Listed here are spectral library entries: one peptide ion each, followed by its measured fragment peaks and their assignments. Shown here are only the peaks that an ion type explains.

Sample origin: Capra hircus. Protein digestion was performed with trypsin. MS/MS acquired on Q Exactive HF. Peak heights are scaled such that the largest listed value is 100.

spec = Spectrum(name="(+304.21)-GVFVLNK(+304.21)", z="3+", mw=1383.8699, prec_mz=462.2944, mz=[228.134, 247.145, 305.209, 362.230, 433.304, 451.314, 547.343, 548.331, 565.357, 580.372, 608.367, 661.413, 678.442, 707.436, 777.509], RelativeIntensity=[2, 2, 9, 60, 36, 24, 2, 8, 31, 27, 100, 2, 11, 21, 1], assignment=["int LN", "int VF", "cleaved tag", "b1+", "a2+", "y1+", "y2-H2O+", "y2-NH3+", "y2+", "a3+", "b3+", "y3-NH3+", "y3+", "b4+", "y4+"])
Estimated confidence: near certain

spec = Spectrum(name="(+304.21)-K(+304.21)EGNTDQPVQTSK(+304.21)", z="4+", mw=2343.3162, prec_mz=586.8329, mz=[101.071, 305.208, 369.256, 433.777, 451.315, 462.289, 519.308, 538.345, 569.837, 618.346, 618.839, 627.347, 639.392, 682.863, 691.376, 749.446, 750.430, 767.452], RelativeIntensity=[24, 15, 24, 23, 20, 7, 21, 16, 10, 10, 7, 100, 16, 6, 61, 6, 10, 10], assignment=["imm(Q)", "cleaved tag", "b1++", "b2++", "y1+", "b3++", "b4++", "y2+", "b5++", "b6-H2O++", "b6-NH3++", "b6++", "y3+", "b7-NH3++", "b7++", "y4-H2O+", "y4-NH3+", "y4+"])
Estimated confidence: near certain